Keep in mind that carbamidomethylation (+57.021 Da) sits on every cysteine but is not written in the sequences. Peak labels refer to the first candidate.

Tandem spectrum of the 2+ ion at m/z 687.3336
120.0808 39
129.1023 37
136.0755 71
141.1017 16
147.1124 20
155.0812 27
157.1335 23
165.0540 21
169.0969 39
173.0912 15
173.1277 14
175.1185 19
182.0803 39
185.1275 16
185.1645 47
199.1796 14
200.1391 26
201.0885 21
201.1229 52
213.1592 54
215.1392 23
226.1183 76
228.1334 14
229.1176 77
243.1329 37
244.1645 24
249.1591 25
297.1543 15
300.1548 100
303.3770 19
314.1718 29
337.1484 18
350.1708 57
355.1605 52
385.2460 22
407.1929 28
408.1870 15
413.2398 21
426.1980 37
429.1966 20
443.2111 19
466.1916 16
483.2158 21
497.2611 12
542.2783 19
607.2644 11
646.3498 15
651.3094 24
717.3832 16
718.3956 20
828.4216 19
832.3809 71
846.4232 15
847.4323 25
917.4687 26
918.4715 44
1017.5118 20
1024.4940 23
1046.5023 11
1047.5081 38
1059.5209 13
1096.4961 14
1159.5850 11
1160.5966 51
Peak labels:
m/z 182.08: y1
m/z 350.17: y3
m/z 407.19: y4
m/z 607.26: y6
m/z 832.38: y8
m/z 229.12: b2
m/z 300.15: b3
m/z 413.24: b4
m/z 542.28: b5
m/z 1024.49: b10
m/z 201.12: a2
m/z 385.25: a4
m/z 226.12: internal-AGP
m/z 297.15: internal-AGPA
m/z 314.17: internal-EAI
m/z 337.15: internal-EPQ-H2O
m/z 355.16: internal-EPQ
m/z 426.20: internal-PQEA
m/z 443.21: internal-EAIE
m/z 483.22: internal-PQEAG
m/z 136.08: imm Y
Likeliest peptide: VEAIEPQEAGPAY
Posterior probability: 99%
Chemical formula: C61H92N14O22
Monoisotopic mass: 1372.6511 Da
Intensity explained: 46%
Backbone bonds with an ion: 8 of 12
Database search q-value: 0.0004
Neutral mass: 1372.653 Da
Specificity: one end was not made by the enzyme
Order taken from the database: V1-E2, P6-Q7, E8-A9, P11-A12

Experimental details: Digestion enzyme: trypsin. Acquired with HCD fragmentation.